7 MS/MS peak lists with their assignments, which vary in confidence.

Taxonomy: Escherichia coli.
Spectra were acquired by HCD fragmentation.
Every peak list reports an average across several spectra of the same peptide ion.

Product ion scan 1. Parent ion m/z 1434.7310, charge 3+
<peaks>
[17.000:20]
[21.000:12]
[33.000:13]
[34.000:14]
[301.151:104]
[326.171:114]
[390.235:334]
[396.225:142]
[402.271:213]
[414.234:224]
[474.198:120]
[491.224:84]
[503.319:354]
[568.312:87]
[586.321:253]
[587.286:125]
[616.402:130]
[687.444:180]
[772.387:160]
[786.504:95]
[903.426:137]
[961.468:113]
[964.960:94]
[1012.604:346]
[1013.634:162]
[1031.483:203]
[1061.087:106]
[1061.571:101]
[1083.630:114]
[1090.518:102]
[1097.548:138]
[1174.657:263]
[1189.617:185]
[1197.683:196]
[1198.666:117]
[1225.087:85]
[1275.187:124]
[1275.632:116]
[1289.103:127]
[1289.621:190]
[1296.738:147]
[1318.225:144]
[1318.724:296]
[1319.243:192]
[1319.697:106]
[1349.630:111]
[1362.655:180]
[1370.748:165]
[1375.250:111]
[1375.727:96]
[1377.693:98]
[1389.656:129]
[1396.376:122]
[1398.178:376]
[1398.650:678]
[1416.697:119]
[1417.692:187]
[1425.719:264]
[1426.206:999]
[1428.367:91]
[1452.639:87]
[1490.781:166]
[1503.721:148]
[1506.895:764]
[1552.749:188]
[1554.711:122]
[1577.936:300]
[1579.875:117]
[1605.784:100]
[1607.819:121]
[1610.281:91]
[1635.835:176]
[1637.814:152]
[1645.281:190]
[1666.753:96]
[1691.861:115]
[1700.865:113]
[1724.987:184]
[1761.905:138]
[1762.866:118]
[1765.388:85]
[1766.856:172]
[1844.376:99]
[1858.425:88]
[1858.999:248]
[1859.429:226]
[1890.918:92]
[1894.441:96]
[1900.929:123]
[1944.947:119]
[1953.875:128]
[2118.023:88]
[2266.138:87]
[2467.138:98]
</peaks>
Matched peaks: 390.235 -> y4, 503.319 -> y5, 616.402 -> y6, 687.444 -> y7, 786.504 -> y8, 1012.604 -> y10, 1083.630 -> y11, 1197.683 -> y12, 1296.738 -> y13, 1506.895 -> y15, 1577.936 -> y16, 1724.987 -> y17, 1061.087 -> y21^2+, 1174.657 -> y24^2+, 1318.225 -> y27^2+, 1635.835 -> y33^2+, 1894.441 -> y38^2+, 1944.947 -> y39^2+, 1396.376 -> y42^3+, 301.151 -> b3, 414.234 -> b4, 586.321 -> b6, 772.387 -> b8, 903.426 -> b9, 1289.621 -> b26^2+, 1398.650 -> b28^2+, 1503.721 -> b30^2+, 1610.281 -> b32^2+, 1691.861 -> y34-17^2+, 396.225 -> b4-18, 568.312 -> b6-18, 1389.656 -> b28-18^2+, 326.171 -> internal PEV, 1061.571 -> y21^2+ M+1, 1318.724 -> y27^2+ M+1, 1319.243 -> y27^2+ M+2
Peptide call: DGKLTAGEMQ(deam)GGC(cam)FTISSIGGLGTTHFAPIVNAPEVAILGVSK
Reliability: tentative
Other contenders: DGKLTAGEMQGGC(cam)FTISSIGGLGTTHFAPIVN(deam)APEVAILGVSK (speculative)
The peaks do not settle the modification site.

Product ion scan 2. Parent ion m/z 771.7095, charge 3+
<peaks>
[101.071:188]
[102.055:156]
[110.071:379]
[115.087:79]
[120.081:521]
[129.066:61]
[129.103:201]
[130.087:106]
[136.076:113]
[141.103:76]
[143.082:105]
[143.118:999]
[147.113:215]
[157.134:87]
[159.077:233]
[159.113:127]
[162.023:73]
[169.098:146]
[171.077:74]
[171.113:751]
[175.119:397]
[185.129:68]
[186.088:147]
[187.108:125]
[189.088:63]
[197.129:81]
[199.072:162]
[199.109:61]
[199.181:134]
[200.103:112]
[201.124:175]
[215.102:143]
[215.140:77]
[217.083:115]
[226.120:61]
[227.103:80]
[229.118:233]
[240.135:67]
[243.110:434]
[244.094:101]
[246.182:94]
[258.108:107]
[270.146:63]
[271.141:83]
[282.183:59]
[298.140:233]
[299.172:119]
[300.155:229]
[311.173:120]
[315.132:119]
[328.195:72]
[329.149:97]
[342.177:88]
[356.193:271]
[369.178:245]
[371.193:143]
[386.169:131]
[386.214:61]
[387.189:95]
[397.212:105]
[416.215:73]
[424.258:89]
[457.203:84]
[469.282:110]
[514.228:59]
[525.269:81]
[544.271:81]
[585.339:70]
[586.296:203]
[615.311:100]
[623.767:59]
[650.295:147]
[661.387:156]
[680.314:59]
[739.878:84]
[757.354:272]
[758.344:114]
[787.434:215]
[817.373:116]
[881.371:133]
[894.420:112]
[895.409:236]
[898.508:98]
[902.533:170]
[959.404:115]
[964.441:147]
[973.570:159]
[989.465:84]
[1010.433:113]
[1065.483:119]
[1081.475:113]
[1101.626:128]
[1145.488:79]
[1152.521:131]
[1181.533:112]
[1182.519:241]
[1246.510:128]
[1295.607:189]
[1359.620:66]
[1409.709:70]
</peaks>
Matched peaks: 175.119 -> y1, 650.295 -> y5, 959.404 -> y8, 1145.488 -> y10, 1246.510 -> y11, 623.767 -> y11^2+, 1359.620 -> y12, 680.314 -> y12^2+, 171.113 -> b2, 300.155 -> b3, 387.189 -> b4, 386.214 -> y3-64, 586.296 -> y5-64, 758.344 -> y7-64, 895.409 -> y8-64, 1010.433 -> y9-64, 1081.475 -> y10-64, 1182.519 -> y11-64, 1295.607 -> y12-64, 369.178 -> b4-18, 525.269 -> b6-18, 143.118 -> a2, 243.110 -> internal GGQ, 244.094 -> internal GN(deam)A, 299.172 -> internal GQL, 329.149 -> internal AEQ, 342.177 -> internal VGGQ, 356.193 -> internal GGQL, 101.071 -> imm Q, 102.055 -> imm E, 110.071 -> imm H
Peptide call: AVESVGGQLLITADHGN(deam)AEQM(ox)R
Reliability: good

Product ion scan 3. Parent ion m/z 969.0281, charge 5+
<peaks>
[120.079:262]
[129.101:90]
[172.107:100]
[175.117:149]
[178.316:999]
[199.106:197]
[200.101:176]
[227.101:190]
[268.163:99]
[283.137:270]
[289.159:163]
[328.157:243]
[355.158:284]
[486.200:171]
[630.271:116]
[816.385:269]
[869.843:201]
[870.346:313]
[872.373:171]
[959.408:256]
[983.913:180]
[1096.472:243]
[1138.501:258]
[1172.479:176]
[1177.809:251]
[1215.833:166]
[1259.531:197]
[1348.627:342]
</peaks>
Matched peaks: 175.117 -> y1, 289.159 -> y2, 872.373 -> y7, 959.408 -> y8, 1096.472 -> y9, 1259.531 -> y10, 630.271 -> y10^2+, 870.346 -> y14^2+, 983.913 -> y16^2+, 1177.809 -> y30^3+, 200.101 -> b2, 328.157 -> b3, 172.107 -> a2, 199.106 -> internal TP, 227.101 -> internal PE, 355.158 -> internal PEQ, 486.200 -> internal PEQM, 120.079 -> imm F
Peptide call: AQQLGITPEQMIGEMSQEHQTDFAGFNISYDN(deam)YHSTHSEENR
Reliability: tentative
Other contenders: AQQLGITPEQMIGEMSQEHQTDFAGFN(deam)ISYDNYHSTHSEENR (tentative)
The peaks do not settle the modification site.

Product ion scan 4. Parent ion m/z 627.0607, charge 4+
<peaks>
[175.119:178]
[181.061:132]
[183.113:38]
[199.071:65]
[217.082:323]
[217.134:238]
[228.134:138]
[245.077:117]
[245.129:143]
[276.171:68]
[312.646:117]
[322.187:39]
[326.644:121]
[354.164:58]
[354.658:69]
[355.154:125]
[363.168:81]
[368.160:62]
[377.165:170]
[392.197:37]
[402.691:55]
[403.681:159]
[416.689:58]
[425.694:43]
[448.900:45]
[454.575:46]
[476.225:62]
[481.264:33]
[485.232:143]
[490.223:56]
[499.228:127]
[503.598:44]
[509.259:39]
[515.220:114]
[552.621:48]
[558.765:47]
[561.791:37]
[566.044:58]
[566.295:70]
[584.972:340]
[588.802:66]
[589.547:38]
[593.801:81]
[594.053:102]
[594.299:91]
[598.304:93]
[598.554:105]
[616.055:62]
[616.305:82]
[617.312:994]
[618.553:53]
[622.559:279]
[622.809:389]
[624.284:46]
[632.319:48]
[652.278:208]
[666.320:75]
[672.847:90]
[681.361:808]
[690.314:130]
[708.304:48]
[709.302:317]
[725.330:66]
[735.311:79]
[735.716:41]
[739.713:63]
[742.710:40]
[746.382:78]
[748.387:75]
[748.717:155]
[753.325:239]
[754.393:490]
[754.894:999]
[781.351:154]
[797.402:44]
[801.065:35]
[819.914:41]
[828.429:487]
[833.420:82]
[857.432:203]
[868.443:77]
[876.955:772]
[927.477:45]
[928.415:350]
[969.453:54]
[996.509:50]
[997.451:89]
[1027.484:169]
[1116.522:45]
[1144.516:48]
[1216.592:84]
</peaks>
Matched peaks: 175.119 -> y1, 322.187 -> y2, 632.319 -> y4, 857.432 -> y6, 588.802 -> y8^2+, 617.312 -> y9^2+, 681.361 -> y10^2+, 454.575 -> y10^3+, 754.894 -> y11^2+, 503.598 -> y11^3+, 828.429 -> y12^2+, 552.621 -> y12^3+, 876.955 -> y13^2+, 584.972 -> y13^3+, 927.477 -> y14^2+, 754.393 -> y18^3+, 566.044 -> y18^4+, 797.402 -> y19^3+, 598.304 -> y19^4+, 245.077 -> b2, 515.220 -> b5, 652.278 -> b6, 326.644 -> b6^2+, 753.325 -> b7, 377.165 -> b7^2+, 425.694 -> b8^2+, 997.451 -> b9, 499.228 -> b9^2+, 1144.516 -> b10, 996.509 -> y7-17, 1216.592 -> y9-17, 672.847 -> y10-17^2+, 746.382 -> y11-17^2+, 819.914 -> y12-17^2+, 868.443 -> y13-17^2+, 735.311 -> b7-18, 368.160 -> b7-18^2+, 416.689 -> b8-18^2+, 490.223 -> b9-18^2+, 217.082 -> a2, 624.284 -> a6, 725.330 -> a7, 969.453 -> a9, 1116.522 -> a10, 622.559 -> precursor-18^4+, 622.809 -> precursor-17^4+, 217.134 -> internal PF-28, 245.129 -> internal PF, 276.171 -> internal FK, 392.197 -> internal PFF, 566.295 -> y18^4+ M+1, 598.554 -> y19^4+ M+1
Peptide call: DEGGRHTPFFKGYRPQFYFR
Reliability: firm

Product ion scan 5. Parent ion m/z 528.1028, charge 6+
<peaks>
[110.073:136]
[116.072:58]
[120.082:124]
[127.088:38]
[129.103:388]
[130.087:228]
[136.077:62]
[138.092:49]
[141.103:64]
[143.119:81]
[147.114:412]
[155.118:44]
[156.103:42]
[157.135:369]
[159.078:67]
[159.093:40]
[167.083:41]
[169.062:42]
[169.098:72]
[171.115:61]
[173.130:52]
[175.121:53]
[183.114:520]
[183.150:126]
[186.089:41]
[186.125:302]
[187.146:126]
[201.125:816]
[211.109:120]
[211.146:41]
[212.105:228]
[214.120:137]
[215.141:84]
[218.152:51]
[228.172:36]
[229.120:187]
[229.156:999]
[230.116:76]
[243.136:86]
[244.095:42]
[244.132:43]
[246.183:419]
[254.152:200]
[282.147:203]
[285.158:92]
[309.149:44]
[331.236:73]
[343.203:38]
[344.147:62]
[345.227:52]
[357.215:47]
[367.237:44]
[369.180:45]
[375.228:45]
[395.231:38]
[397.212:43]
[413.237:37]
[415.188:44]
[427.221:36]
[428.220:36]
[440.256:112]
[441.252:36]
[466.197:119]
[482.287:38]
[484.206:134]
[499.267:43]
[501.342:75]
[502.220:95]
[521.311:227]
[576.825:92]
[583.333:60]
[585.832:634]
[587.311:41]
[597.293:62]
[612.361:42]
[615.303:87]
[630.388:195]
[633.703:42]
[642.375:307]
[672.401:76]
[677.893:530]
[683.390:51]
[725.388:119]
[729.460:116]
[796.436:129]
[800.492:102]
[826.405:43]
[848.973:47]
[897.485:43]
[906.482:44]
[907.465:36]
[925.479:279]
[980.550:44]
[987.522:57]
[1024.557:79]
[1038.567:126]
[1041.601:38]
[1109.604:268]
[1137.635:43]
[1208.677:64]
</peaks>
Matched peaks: 175.121 -> y1, 345.227 -> y3, 482.287 -> y4, 583.333 -> y5, 987.522 -> y16^2+, 229.120 -> b2, 344.147 -> b3, 415.188 -> b4, 897.485 -> y15-17^2+, 211.109 -> b2-18, 201.125 -> a2, 110.073 -> imm H, 136.077 -> imm Y, 159.093 -> imm W
Peptide call: DLDAIAN(deam)EPLHYDWEALRESIKTHGLR
Reliability: good

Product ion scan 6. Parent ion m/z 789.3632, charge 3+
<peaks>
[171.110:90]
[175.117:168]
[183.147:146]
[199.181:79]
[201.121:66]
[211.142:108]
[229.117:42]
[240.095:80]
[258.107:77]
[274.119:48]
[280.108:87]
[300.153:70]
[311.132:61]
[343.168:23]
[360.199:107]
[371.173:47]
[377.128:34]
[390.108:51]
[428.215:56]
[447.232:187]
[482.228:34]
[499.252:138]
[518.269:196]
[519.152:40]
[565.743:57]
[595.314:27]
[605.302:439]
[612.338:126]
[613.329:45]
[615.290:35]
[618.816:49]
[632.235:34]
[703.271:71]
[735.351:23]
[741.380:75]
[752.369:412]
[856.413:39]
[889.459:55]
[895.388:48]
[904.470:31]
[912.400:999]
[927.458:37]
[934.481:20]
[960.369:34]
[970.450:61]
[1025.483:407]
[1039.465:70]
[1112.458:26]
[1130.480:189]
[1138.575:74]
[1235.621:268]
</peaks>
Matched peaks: 175.117 -> y1, 360.199 -> y4, 447.232 -> y5, 518.269 -> y6, 605.302 -> y7, 752.369 -> y8, 912.400 -> y9, 1025.483 -> y10, 1138.575 -> y11, 1235.621 -> y12, 171.110 -> b2, 300.153 -> b3, 428.215 -> b4, 499.252 -> b5, 612.338 -> b6, 741.380 -> b7, 856.413 -> b8, 482.228 -> b5-17, 595.314 -> b6-17, 183.147 -> internal PL-28, 201.121 -> internal VE-28, 211.142 -> internal PL, 229.117 -> internal VE, 240.095 -> internal EQ-18, 258.107 -> internal EQ, 274.119 -> internal IC(cam), 371.173 -> internal C(cam)PL
Peptide call: AVEQALEDN(deam)C(cam)PLIC(cam)FSASGGAR
Reliability: firm

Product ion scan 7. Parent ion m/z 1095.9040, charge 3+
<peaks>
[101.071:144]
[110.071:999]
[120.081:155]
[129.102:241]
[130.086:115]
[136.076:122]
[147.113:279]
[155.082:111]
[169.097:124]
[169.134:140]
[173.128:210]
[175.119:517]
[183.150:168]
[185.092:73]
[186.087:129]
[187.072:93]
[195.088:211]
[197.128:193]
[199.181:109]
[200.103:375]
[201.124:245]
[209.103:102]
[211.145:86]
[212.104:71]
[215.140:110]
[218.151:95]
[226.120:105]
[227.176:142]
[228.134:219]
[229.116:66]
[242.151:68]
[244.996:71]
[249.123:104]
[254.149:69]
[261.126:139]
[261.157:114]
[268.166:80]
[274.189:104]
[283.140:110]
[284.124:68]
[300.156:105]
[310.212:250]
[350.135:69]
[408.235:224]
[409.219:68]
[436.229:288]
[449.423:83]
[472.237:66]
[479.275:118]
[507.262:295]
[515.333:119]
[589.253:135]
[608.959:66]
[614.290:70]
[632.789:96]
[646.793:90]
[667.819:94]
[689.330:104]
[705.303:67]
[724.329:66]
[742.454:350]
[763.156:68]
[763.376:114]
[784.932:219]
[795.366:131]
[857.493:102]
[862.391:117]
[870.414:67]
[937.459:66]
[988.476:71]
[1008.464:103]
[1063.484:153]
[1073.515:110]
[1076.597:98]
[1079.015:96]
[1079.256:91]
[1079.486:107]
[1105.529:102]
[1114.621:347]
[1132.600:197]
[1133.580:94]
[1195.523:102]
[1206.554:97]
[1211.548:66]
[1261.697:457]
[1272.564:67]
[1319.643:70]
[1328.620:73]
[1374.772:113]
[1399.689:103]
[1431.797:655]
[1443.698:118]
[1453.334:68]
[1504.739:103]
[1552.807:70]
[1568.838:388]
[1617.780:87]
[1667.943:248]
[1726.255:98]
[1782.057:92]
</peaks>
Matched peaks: 175.119 -> y1, 515.333 -> y5, 742.454 -> y7, 857.493 -> y8, 1114.621 -> y11, 1261.697 -> y12, 1374.772 -> y13, 1431.797 -> y14, 1568.838 -> y15, 784.932 -> y15^2+, 1667.943 -> y16, 200.103 -> b2, 614.290 -> b6, 283.140 -> b3-18, 284.124 -> b3-17, 724.329 -> b7-18, 862.391 -> b8-17, 310.212 -> internal PIV, 101.071 -> imm Q, 110.071 -> imm H, 120.081 -> imm F
Peptide call: AQTAQNQHN(deam)N(deam)SPIVLVHGLFGSLDNLGVLAR
Reliability: fair
Other contenders: AQTAQN(deam)QHNN(deam)SPIVLVHGLFGSLDNLGVLAR (speculative); AQTAQN(deam)QHN(deam)NSPIVLVHGLFGSLDNLGVLAR (speculative)
The peaks do not settle the modification site.